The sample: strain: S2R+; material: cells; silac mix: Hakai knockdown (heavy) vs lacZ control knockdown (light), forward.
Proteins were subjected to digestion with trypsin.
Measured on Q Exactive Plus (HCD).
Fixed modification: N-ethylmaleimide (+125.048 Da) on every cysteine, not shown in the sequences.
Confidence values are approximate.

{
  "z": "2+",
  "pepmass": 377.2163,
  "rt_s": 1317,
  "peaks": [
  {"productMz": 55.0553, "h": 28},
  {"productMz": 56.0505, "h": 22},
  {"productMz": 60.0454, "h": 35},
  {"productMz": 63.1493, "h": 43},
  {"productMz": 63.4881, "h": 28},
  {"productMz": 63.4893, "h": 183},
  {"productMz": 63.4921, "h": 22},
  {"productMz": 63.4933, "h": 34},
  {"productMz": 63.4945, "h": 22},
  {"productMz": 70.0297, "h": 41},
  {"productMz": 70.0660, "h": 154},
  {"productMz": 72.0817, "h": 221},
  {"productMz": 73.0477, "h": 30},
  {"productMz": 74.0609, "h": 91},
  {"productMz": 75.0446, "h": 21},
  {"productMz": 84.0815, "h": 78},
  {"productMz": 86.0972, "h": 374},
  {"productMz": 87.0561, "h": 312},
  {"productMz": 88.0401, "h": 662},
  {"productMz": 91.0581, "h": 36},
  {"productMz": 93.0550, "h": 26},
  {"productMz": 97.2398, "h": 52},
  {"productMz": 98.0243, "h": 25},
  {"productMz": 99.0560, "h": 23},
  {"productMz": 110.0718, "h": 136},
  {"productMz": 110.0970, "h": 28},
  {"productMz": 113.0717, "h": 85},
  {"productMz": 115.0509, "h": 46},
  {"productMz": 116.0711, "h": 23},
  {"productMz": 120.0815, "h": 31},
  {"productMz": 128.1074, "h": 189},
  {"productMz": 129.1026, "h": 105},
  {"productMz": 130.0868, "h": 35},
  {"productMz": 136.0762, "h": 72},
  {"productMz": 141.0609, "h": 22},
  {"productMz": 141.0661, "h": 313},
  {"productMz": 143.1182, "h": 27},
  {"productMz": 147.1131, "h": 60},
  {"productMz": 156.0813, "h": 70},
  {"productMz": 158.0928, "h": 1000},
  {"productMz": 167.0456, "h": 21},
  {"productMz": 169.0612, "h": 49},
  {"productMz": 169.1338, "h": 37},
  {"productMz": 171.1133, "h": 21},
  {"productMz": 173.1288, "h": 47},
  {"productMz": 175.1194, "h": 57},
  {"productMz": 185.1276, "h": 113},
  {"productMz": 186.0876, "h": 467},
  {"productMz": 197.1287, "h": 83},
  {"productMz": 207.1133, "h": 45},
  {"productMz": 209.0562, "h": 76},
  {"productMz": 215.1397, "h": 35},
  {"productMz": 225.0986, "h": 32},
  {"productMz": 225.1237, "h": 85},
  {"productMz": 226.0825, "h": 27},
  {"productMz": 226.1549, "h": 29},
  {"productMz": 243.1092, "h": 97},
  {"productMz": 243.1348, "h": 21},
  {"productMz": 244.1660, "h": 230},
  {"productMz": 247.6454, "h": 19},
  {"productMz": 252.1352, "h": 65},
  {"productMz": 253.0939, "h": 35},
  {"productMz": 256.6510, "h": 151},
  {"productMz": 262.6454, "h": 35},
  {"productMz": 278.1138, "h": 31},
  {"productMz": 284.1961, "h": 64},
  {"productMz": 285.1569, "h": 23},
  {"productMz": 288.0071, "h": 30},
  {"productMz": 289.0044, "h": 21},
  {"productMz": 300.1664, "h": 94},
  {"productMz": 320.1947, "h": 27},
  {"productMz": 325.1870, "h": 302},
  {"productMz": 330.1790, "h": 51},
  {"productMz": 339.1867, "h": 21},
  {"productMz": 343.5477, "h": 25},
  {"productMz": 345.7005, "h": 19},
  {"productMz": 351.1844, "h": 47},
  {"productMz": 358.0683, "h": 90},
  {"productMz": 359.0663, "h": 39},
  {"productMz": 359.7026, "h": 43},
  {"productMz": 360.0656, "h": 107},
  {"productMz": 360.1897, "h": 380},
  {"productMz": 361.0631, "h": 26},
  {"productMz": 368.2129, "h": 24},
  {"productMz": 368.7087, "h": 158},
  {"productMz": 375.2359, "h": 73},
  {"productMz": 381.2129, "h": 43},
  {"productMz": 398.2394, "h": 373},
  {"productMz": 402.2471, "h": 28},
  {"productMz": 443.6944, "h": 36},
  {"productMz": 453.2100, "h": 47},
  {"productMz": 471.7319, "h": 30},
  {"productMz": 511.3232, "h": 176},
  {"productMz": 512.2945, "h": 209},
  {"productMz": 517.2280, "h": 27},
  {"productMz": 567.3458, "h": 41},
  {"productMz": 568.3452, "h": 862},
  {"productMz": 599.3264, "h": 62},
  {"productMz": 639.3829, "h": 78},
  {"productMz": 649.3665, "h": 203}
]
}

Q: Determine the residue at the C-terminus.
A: R (arginine).

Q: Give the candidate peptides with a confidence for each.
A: NAGINVR[+10.0083] [confident, 99%]

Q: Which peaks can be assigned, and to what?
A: a2 158.0928, y5 568.3452, b2 186.0876, Imm-L/I 86.0972, y3 398.2394, a1 87.0561, Imm-V 72.0817, y4 511.3232, y1 185.1276, b3 243.1092, y6 639.3829, y2 284.1961, b2-NH3 169.0612, b5-NH3 453.2100, y3-NH3 381.2129, b3-H2O 225.0986, y6²⁺ 320.1947, b3-NH3 226.0825, int. GI-CO 143.1182, precursor-H2O²⁺ 368.2129, int. GIN 285.1569, int. GI 171.1133

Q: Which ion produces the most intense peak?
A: The identity of the m/z 158.0928 peak is a2: the first 2 residues (NA), charge 1+, minus CO.

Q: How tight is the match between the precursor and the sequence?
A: m/z (calc) = 377.2157; error = +1.6 ppm.

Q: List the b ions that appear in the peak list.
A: b2 and b3.

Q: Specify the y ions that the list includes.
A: y1, y2, y3, y4, y5 and y6.